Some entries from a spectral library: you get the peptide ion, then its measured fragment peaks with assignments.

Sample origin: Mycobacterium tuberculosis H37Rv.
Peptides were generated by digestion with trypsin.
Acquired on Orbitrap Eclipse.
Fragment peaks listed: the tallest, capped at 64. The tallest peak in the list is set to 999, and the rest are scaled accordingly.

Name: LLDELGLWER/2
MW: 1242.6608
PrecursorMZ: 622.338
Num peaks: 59
113.053 25
113.062 14
113.165 11
120.081 23
129.102 21
136.076 21
143.118 18 int. LG-CO
158.092 10 y1-NH3
159.077 10
159.092 18 immonium W
159.113 30
171.113 12 int. LG
175.119 80 y1
181.650 16
181.669 15
183.113 10
199.181 490 a2
201.124 23 int. LD-CO
215.140 11 int. EL-CO
217.082 15 int. DE-CO
227.176 138 b2
229.119 46 int. LD
243.134 17 int. EL
245.078 85 int. DE
287.137 11 y2-NH3
304.162 44 y2
330.167 11
340.152 12 int. LDE-H2O
342.203 120 b3
345.214 11
358.162 101 int. LDE
367.237 12
415.183 22 int. DELG
443.252 36 a4
453.238 14 b4-H2O
471.246 91 b4
473.215 29 y3-NH3
490.242 105 y3
500.273 10
528.266 25
539.307 20
556.338 24
603.327 60 y4
613.355 12
641.337 11
643.322 11 y5-NH3
660.218 11
660.348 540 y5
716.372 10
770.492 12
773.431 271 y6
884.463 34 y7-H2O
902.473 244 y7
944.473 11
999.491 30 y8-H2O
1017.500 999 y8
1057.566 20
1130.583 159 y9
1140.562 11
Reliability: 99%

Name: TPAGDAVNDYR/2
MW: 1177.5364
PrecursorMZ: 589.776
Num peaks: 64
110.071 24
112.075 13
119.081 87
129.102 17
136.075 37 immonium Y
141.102 22
150.058 19
169.096 22
171.077 28
171.113 42 a2
175.119 61 y1
181.653 18
199.108 26 b2
210.024 23
221.093 13
226.118 13 int. PAG
227.048 47
232.112 31
234.091 49
252.135 14 b3-H2O
257.125 24
258.108 19
260.107 22
262.086 386
264.082 15
270.145 285 b3
288.171 16
338.182 108 y2
341.145 18 int. PAGD
359.669 50
361.103 16
361.154 289
363.153 24
372.169 28
404.225 15
432.227 17
441.185 15
460.225 25
476.701 19
533.720 15
539.254 32 y10²⁺
558.234 19
561.251 18
562.273 67
567.257 26 y4
575.246 25
593.752 24
621.279 41
627.323 15
650.774 29
666.313 24 y5
679.289 14
692.289 36
701.305 51
718.329 999
737.360 50 y6
738.352 20
817.398 230
852.382 26 y7
909.405 105 y8
916.464 200
965.435 16
980.441 104 y9
1077.485 13 y10
Reliability: 99%

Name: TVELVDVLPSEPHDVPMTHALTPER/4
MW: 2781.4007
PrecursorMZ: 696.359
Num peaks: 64
120.081 138
129.102 114
136.076 146
173.129 829 a2
175.119 313 y1
185.165 521
187.108 162
197.128 115
201.124 446 b2
213.161 599
215.103 193
215.140 243
229.120 110
240.099 106
243.136 132
258.110 325
272.124 109
314.173 200 int. VDV
328.188 135 int. LVD
330.169 376 b3
353.185 355
371.196 519
385.210 144
412.226 148 y7²⁺
442.234 316
443.251 168 b4
457.227 109 int. ELVD
468.248 164
484.282 148
502.263 126 y4
508.289 111
595.321 235
615.348 165 y5
617.293 184
622.299 349
638.651 374 y17³⁺
639.645 114
676.336 211 y18³⁺
676.679 201
686.383 125 y6
687.385 205
693.338 460
699.325 118
762.353 215
787.371 150
795.444 515
800.908 354 y14²⁺
822.385 387
908.526 290
909.513 108
933.422 141
950.442 824
957.474 907 y17²⁺
971.556 284
1013.997 121 y18²⁺
1014.514 154
1021.480 487
1023.560 181
1046.527 122
1080.579 999
1121.563 149
1152.592 498 y10
1159.603 112
1179.650 702
Reliability: 99%